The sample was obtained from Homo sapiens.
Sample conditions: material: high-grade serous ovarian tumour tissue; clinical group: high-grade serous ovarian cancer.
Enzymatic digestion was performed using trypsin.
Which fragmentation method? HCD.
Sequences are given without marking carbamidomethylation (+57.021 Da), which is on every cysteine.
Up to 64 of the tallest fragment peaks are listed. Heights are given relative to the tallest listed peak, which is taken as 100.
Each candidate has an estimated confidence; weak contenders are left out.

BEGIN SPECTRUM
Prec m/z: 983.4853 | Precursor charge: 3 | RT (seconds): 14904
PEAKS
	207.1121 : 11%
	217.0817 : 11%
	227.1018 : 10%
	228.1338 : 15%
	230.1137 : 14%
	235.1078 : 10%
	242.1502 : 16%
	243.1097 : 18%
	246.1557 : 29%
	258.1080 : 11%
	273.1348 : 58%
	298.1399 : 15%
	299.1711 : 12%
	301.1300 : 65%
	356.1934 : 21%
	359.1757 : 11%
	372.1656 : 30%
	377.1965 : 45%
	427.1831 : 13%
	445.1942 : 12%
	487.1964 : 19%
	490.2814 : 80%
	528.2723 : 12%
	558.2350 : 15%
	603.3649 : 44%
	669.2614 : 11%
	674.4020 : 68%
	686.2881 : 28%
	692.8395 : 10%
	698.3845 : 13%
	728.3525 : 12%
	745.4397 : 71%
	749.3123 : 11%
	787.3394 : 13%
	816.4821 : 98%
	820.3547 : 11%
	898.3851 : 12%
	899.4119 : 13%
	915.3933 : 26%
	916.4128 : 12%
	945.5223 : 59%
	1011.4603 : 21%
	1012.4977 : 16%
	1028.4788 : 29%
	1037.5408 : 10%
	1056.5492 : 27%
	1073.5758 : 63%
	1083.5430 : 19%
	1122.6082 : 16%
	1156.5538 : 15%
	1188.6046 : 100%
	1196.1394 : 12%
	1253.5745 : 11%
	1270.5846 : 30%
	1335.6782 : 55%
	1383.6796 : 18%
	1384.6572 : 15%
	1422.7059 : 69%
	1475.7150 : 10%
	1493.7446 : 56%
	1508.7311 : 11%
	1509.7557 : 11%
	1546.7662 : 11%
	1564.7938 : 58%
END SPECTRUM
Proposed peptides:
  NWADAQTQIQNIAASFDQEAAAILMAR as its M+1 isotope (90%)
Modifications: none
Protein's organism: Homo sapiens
Measured neutral mass: 2947.434 Da (M+1 peak)
Ion assignments: {"y2": 246.1557, "y3": 377.1965, "y4": 490.2814, "y5": 603.3649, "y6": 674.4020, "y7": 745.4397, "y8": 816.4821, "y9": 945.5223, "y10": 1073.5758, "y11": 1188.6046, "y12": 1335.6782, "y13": 1422.7059, "y14": 1493.7446, "y15": 1564.7938, "b2": 301.1300, "b3": 372.1656, "b4": 487.1964, "b5": 558.2350, "b6": 686.2881, "b7": 787.3394, "b8": 915.3933, "b9": 1028.4788, "b10": 1156.5538, "b11": 1270.5846, "b12": 1383.6796, "y10-NH3": 1056.5492, "y14-H2O": 1475.7150, "y15-H2O": 1546.7662, "b6-NH3": 669.2614, "b9-NH3": 1011.4603, "b11-NH3": 1253.5745, "b14-NH3": 1508.7311, "a2": 273.1348, "internal-SF-CO": 207.1121, "internal-NI": 228.1338, "internal-QT": 230.1137, "internal-SF": 235.1078, "internal-QI": 242.1502, "internal-QN": 243.1097, "internal-QE": 258.1080, "internal-NIA": 299.1711, "internal-IQN": 356.1934}